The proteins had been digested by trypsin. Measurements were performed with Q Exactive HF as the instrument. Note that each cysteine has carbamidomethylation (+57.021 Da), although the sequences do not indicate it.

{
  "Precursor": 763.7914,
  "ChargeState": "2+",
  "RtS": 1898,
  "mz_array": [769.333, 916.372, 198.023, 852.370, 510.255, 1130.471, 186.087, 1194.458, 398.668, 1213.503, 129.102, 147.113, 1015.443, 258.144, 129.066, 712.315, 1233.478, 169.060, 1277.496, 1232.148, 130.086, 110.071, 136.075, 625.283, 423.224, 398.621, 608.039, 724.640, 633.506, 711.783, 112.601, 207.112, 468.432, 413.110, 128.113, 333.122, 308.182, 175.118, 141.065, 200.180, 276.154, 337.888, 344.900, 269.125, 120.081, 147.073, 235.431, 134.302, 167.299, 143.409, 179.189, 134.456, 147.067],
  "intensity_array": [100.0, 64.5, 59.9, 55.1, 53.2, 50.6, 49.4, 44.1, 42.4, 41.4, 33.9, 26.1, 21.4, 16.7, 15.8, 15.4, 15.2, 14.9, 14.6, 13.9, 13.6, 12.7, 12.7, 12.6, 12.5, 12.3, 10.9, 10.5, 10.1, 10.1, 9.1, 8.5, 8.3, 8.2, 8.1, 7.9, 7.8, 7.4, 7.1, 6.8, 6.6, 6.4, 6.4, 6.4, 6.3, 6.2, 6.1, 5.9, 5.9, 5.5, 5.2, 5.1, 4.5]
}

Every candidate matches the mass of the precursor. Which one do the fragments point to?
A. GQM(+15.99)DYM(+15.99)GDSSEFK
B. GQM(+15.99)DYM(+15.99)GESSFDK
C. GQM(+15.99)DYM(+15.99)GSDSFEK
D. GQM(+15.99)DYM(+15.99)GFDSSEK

Chosen: C (GQM(+15.99)DYM(+15.99)GSDSFEK). Looking at matched b and y ions, we get 9 for A, 7 for B, 11 for C and 8 for D.

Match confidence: 99%
Peak assignments:
| m/z | ion |
|---|---|
| 120.081 | immonium F |
| 129.102 | y1-18 |
| 130.086 | y1-17 |
| 136.075 | immonium Y |
| 147.113 | y1 |
| 169.060 | b2-17 |
| 186.087 | b2 |
| 258.144 | y2-18 |
| 269.125 | b3-64 |
| 276.154 | y2 |
| 333.122 | b3 |
| 423.224 | y3 |
| 510.255 | y4 |
| 625.283 | y5 |
| 712.315 | y6 |
| 769.333 | y7 |
| 852.370 | y8-64 |
| 916.372 | y8 |
| 1194.458 | y10 |
| 1277.496 | y11-64 |